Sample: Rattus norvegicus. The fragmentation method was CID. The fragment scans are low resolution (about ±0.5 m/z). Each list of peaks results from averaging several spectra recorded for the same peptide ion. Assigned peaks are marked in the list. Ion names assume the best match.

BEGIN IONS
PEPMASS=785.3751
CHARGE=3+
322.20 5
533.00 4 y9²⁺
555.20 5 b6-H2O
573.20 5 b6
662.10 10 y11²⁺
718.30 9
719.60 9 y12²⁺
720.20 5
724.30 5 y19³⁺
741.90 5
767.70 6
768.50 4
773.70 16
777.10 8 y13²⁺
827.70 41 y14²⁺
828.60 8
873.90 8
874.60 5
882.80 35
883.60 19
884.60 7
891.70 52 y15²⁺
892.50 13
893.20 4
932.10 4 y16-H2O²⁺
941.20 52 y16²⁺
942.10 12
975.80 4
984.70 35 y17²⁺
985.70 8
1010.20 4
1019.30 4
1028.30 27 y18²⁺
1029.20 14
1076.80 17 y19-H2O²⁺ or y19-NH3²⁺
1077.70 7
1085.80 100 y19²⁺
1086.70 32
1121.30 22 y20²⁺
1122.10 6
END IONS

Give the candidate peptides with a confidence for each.
IADSSVQTDDEEGEGRYLLTR, very high, 99%

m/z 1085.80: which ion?
For m/z 1085.80, the assignment is y19²⁺: the last 19 residues (DSSVQTDDEEGEGRYLLTR), charge 2+.

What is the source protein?
Protein bassoon (Bsn, O88778), residues 2574 to 2594.